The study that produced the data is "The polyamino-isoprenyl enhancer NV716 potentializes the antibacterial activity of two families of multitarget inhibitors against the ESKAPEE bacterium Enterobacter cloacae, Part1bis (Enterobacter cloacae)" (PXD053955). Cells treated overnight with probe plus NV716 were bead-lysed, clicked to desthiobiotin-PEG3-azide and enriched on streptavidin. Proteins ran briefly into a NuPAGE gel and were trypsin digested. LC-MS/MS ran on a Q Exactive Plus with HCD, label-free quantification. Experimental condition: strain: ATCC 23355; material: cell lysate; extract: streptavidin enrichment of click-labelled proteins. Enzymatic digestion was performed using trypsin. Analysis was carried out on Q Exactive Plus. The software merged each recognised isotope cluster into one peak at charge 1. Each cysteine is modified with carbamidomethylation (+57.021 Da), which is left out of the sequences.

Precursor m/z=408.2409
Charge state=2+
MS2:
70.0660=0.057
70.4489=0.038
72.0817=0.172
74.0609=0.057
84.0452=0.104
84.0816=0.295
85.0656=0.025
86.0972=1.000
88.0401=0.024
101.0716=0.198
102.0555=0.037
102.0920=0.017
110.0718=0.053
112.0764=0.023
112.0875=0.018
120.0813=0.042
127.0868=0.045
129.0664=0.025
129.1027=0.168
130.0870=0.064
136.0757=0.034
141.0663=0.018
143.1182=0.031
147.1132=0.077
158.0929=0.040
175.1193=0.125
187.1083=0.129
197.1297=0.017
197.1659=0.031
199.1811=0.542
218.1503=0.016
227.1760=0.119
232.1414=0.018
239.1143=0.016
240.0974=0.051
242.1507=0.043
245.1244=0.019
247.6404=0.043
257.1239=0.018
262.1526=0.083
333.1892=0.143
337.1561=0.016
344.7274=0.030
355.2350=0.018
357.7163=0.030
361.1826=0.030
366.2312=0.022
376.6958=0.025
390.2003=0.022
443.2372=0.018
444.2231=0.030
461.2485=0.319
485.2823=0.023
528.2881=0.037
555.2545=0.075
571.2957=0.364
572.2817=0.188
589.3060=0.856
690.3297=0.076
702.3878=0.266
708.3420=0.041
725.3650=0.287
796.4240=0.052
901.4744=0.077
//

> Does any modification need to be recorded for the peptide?
No reportable modification.

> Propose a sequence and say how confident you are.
{"LLQQASR": "firm"}

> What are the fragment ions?
175.1193 is y1, 262.1526 is y2, 333.1892 is y3, 461.2485 is y4, 589.3060 is y5, 702.3878 is y6, 227.1760 is b2, 355.2350 is b3, 158.0929 is y1-NH3, 245.1244 is y2-NH3, 443.2372 is y4-H2O, 444.2231 is y4-NH3, 571.2957 is y5-H2O, 572.2817 is y5-NH3, 199.1811 is a2, 242.1507 is int(LQ), 257.1239 is int(QQ), 84.0452 is imm. Q-NH3, 86.0972 is imm. L/I, 101.0716 is imm. Q, 112.0875 is imm. R-NH3